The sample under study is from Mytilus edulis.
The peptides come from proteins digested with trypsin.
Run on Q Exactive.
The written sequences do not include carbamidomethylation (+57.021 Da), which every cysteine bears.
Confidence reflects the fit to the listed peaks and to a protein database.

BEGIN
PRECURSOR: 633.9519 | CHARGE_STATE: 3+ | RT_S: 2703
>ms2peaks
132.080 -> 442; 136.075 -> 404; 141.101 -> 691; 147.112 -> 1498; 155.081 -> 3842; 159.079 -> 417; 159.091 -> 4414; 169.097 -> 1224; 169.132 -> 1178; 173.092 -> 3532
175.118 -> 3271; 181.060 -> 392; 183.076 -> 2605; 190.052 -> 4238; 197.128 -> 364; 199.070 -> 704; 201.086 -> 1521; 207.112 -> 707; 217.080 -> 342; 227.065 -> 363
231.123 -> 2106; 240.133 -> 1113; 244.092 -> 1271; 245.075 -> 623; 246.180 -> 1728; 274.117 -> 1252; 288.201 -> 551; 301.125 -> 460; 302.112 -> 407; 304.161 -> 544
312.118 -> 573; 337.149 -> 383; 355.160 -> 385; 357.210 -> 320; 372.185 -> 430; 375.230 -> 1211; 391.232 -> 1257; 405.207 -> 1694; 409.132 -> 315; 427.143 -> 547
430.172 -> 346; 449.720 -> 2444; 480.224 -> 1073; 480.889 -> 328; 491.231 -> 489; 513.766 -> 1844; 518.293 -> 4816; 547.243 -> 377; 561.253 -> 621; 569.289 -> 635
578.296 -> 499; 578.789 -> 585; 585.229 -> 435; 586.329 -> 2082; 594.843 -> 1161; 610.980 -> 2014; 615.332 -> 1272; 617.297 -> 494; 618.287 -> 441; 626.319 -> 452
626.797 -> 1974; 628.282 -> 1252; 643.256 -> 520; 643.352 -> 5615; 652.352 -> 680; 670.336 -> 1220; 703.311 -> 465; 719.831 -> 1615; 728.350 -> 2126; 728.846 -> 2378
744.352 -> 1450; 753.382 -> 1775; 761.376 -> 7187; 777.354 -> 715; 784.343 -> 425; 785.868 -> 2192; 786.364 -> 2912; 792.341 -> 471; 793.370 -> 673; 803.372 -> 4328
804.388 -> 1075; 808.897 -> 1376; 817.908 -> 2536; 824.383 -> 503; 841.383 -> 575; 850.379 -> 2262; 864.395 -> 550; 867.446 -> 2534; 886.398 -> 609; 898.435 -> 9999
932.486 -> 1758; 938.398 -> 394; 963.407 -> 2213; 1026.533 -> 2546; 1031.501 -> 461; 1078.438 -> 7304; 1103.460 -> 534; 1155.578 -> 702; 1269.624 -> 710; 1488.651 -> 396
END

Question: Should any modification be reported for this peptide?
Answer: Modifications to report: none.

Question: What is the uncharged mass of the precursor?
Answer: A neutral mass of 1898.834 Da follows from (m/z − 1.00728) × 3.

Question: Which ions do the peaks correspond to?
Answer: y1 at 175.118 | y2 at 304.161 | y3 at 405.207 | y4 at 518.293 | y6 at 761.376 | y7 at 898.435 | y7^2 at 449.720 | y8 at 1026.533 | y8^2 at 513.766 | y9 at 1155.578 | y9^2 at 578.296 | y10 at 1269.624 | y11^2 at 728.350 | y12^2 at 785.868 | y13^2 at 850.379 | b2 at 201.086 | y6-17 at 744.352 | y6-18^2 at 372.185 | y9-18^2 at 569.289 | y10-17^2 at 626.797 | y11-17^2 at 719.831 | y12-17^2 at 777.354 | y13-18^2 at 841.383 | b2-18 at 183.076 | b3-18 at 312.118 | b4-18 at 427.143 | a2 at 173.092 | prec-17^3 at 628.282 | ED-28 internal at 217.080 | ED-18 internal at 227.065 | NE internal at 244.092 | ED internal at 245.075 | DW-28 internal at 274.117 | DW internal at 302.112 | WNE internal at 430.172 | imm W at 159.091 | y11^2+i at 728.846 | y12^2+i at 786.364

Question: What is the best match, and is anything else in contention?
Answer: EAEDWNEKHQDLTER, 99%